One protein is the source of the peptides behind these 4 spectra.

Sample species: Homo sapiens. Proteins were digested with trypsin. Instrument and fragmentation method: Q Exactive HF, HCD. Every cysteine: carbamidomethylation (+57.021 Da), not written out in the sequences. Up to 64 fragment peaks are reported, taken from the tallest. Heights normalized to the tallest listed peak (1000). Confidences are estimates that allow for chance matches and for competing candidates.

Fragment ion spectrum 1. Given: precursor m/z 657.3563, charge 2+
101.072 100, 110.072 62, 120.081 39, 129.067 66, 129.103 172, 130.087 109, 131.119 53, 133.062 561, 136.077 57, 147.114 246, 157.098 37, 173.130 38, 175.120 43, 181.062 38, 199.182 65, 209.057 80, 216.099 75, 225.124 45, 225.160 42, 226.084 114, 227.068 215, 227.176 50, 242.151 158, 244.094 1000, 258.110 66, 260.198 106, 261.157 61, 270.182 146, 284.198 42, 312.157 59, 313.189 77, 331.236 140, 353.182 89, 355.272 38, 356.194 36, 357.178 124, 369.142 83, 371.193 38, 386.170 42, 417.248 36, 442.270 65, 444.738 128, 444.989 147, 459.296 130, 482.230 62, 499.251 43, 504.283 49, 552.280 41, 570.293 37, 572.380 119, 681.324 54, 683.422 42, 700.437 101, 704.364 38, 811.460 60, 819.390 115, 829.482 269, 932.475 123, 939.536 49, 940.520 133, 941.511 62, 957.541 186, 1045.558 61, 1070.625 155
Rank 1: DQLQEQLQALK
Reliability: 0.99
Lower-ranked matches: nothing close
Peaks accounted for: 147.114 y1, 260.198 y2, 331.236 y3, 459.296 y4, 572.380 y5, 700.437 y6, 829.482 y7, 957.541 y8, 1070.625 y9, 244.094 b2, 357.178 b3, 129.103 y1-H2O, 130.087 y1-NH3, 442.270 y4-NH3, 939.536 y8-H2O, 940.520 y8-NH3, 226.084 b2-H2O, 227.068 b2-NH3, 216.099 a2, 242.151 internal-QL, 258.110 internal-QE, 313.189 internal-LQA, 353.182 internal-LQE-H2O, 371.193 internal-LQE, 386.170 internal-QEQ, 499.251 internal-QLQE, 101.072 Q immonium

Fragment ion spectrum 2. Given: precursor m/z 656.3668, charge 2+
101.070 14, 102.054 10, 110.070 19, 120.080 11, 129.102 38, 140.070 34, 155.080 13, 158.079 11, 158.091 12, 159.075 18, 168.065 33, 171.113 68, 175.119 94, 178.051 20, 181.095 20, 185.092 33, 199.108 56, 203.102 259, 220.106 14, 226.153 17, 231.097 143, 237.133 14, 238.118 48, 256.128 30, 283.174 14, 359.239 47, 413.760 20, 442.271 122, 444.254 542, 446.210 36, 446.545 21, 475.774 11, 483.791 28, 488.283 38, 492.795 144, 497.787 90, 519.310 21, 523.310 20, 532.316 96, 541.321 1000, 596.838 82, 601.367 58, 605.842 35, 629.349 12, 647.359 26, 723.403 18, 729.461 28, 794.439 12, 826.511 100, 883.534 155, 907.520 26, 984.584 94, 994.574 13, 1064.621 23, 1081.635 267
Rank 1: TEPTGPKLEALR
Reliability: 0.99
Lower-ranked matches: nothing close
Peaks accounted for: 175.119 y1, 359.239 y3, 488.283 y4, 601.367 y5, 729.461 y6, 826.511 y7, 413.760 y7 2+, 883.534 y8, 442.271 y8 2+, 984.584 y9, 492.795 y9 2+, 1081.635 y10, 541.321 y10 2+, 605.842 y11 2+, 231.097 b2, 158.091 y1-NH3, 483.791 y9-H2O 2+, 532.316 y10-H2O 2+, 596.838 y11-H2O 2+, 203.102 a2, 647.359 precursor-H2O 2+, 155.080 internal-GP, 159.075 internal-TG, 171.113 internal-PT-CO, 181.095 internal-PT-H2O, 199.108 internal-PT, 226.153 internal-PK, 238.118 internal-PTG-H2O, 256.128 internal-PTG, 283.174 internal-GPK, 102.054 E immonium

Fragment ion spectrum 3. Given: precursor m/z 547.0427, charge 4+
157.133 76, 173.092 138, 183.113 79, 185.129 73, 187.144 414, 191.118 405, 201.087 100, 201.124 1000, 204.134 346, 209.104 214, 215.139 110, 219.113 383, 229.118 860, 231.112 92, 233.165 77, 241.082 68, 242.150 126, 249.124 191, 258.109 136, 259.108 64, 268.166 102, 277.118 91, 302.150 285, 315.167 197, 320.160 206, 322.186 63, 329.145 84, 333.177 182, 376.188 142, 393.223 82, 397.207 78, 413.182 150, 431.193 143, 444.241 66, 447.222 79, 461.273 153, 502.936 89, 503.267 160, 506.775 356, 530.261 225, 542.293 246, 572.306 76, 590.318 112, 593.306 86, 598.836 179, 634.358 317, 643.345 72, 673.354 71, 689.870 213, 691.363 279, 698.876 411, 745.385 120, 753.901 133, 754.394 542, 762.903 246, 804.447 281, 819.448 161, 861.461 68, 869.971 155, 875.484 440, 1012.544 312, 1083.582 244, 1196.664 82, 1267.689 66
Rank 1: VEFATLQEALAHALTEKEGK
Reliability: 0.99
Lower-ranked matches: nothing close
Peaks accounted for: 204.134 y2, 333.177 y3, 461.273 y4, 590.318 y5, 691.363 y6, 804.447 y7, 875.484 y8, 1012.544 y9, 506.775 y9 2+, 1083.582 y10, 542.293 y10 2+, 1196.664 y11, 598.836 y11 2+, 634.358 y12 2+, 698.876 y13 2+, 762.903 y14 2+, 819.448 y15 2+, 869.971 y16 2+, 229.118 b2, 376.188 b3, 447.222 b4, 315.167 y3-H2O, 572.306 y5-H2O, 673.354 y6-H2O, 689.870 y13-H2O 2+, 753.901 y14-H2O 2+, 754.394 y14-NH3 2+, 861.461 y16-NH3 2+, 530.261 b5-H2O, 643.345 b6-H2O, 201.124 a2, 157.133 internal-AL-CO, 173.092 internal-AT, 185.129 internal-AL, 187.144 internal-TL-CO, 191.118 internal-FA-CO, 201.087 internal-EA, 209.104 internal-AH, 215.139 internal-TL, 219.113 internal-FA, 242.150 internal-LQ, 249.124 internal-EF-CO, 258.109 internal-QE, 259.108 internal-EF-H2O, 277.118 internal-EF, 302.150 internal-FAT-H2O, 320.160 internal-FAT, 322.186 internal-LAH, 329.145 internal-QEA, 393.223 internal-ALAH

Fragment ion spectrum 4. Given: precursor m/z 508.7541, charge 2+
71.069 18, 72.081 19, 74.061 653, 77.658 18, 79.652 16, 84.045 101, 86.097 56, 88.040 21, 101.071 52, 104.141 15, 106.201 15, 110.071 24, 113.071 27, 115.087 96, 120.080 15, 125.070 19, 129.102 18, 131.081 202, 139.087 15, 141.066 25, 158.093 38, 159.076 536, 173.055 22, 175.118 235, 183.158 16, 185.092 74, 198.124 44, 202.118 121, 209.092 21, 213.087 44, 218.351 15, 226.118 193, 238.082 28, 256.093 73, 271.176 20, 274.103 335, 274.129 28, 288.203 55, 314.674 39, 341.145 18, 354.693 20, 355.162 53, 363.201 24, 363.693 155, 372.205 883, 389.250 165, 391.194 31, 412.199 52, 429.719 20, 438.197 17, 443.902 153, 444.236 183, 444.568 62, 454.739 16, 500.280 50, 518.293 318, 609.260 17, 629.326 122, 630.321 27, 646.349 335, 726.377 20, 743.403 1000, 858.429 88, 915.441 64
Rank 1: TGDPQETLR
Reliability: 0.99
Lower-ranked matches: nothing close
Peaks accounted for: 175.118 y1, 288.203 y2, 389.250 y3, 518.293 y4, 646.349 y5, 743.403 y6, 372.205 y6 2+, 858.429 y7, 429.719 y7 2+, 159.076 b2, 274.103 b3, 158.093 y1-NH3, 271.176 y2-NH3, 500.280 y4-H2O, 629.326 y5-NH3, 314.674 y5-H2O 2+, 726.377 y6-NH3, 363.201 y6-H2O 2+, 363.693 y6-NH3 2+, 141.066 b2-H2O, 256.093 b3-H2O, 74.061 a1, 131.081 a2, 173.055 internal-GD, 185.092 internal-DP-CO, 198.124 internal-PQ-CO, 213.087 internal-DP, 226.118 internal-PQ, 341.145 internal-DPQ, 355.162 internal-PQE, 84.045 E-H2O immonium, 86.097 L/I immonium, 88.040 D immonium, 101.071 Q immonium

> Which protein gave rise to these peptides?
Nuclear mitotic apparatus protein 1 (NUMA1, Q14980).